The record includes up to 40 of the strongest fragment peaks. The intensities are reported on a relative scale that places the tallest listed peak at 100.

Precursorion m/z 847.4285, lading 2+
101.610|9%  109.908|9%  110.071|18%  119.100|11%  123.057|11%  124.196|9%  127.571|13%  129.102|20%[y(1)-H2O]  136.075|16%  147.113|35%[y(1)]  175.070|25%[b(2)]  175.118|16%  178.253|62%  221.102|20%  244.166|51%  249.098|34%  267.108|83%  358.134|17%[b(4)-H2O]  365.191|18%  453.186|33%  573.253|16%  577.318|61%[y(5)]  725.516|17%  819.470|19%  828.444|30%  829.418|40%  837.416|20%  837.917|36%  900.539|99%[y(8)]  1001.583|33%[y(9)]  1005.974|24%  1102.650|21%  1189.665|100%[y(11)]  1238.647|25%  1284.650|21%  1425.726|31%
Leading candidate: SSNSESTTPIISIETK
Match probability: 90%
Other contenders: none
Mods: none; Monoisotopic mass: 1692.8418 Da; Error: +0.4 ppm; Explained intensity: 35%; Cleavages seen: 6 of 15; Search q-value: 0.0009

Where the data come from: Sample conditions: organism: Saccharomyces cerevisiae. Cleavage enzyme: trypsin. Fragmentation | HCD.